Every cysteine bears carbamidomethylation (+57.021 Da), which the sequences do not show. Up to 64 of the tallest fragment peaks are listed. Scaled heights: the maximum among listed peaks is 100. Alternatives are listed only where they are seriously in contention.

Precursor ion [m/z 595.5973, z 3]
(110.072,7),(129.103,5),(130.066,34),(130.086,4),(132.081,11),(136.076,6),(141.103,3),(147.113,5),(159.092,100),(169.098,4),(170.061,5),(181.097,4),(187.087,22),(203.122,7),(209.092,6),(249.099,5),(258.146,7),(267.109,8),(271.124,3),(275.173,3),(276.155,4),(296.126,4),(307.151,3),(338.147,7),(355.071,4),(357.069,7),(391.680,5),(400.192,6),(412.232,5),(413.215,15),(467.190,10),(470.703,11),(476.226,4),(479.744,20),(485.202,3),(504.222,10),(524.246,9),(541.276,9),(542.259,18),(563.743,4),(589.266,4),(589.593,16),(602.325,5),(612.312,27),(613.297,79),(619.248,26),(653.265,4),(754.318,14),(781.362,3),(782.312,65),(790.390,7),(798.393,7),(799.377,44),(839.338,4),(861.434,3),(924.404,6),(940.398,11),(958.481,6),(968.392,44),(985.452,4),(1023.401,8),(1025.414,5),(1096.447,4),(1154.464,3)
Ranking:
1) EPSAHDYWWAEHQ[Deamidated]K - 0.99
PTMs: deamidation on Q13; Bonds covered: 7 of 13; Taxon: Homo sapiens
Fragment annotation: imm. H at 110.07; y1-H2O at 129.10; y1-NH3 at 130.09; imm. Y at 136.08; y1 at 147.11; imm. W at 159.09; b2-H2O at 209.09; internal EH-H2O at 249.10; y2-H2O at 258.15; internal EH at 267.11; y2 at 276.16; b3-H2O at 296.13; y5^2 at 307.15; internal AEH at 338.15; y6-NH3^2 at 391.68; y6^2 at 400.19; y3 at 413.22; internal AEHQ[Deamidated] at 467.19; b5-H2O at 504.22; y4-H2O at 524.25; y4 at 542.26; parent-H2O^3 at 589.59; y5 at 613.30; b6-H2O at 619.25; y6-H2O at 781.36; b7-H2O at 782.31; y6 at 799.38; b8-H2O at 968.39; y7 at 985.45; b9-H2O at 1154.46

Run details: Sampled organism(s): Homo sapiens. enzyme=trypsin. MS2 fragmentation method: HCD.